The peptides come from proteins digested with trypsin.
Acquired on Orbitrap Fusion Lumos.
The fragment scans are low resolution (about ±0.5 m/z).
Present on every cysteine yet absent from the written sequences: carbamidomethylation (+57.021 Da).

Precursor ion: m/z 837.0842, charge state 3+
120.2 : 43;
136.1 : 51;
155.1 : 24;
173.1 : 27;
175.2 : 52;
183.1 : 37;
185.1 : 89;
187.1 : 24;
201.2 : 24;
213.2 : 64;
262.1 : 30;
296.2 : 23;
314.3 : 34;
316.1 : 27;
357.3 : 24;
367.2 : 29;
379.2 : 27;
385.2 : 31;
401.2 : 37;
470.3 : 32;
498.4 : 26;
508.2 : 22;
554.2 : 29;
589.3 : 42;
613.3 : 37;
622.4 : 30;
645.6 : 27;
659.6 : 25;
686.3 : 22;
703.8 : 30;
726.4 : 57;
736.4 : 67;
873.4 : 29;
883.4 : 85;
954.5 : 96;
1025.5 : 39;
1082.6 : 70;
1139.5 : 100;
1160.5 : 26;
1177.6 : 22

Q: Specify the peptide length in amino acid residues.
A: A total of 24 residues.

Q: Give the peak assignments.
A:
y1	175.2
y3	379.2
y4	508.2
y5	622.4
y6	736.4
y7	883.4
y8	954.5
y9	1025.5
y10	1082.6
y11	1139.5
y14^2	703.8
b2	213.2
b3	314.3
b4	385.2
b5	498.4
b6	613.3
b7	726.4
b8	873.4
b11	1160.5
b13^2	686.3
b3-H2O	296.2
b4-H2O	367.2
a2	185.1
a4	357.3
immonium F	120.2

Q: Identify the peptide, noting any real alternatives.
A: {"IVTALDIM(ox)TEGPLGGAAFNNEFGR": "near certain"}

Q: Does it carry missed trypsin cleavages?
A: No missed cleavages.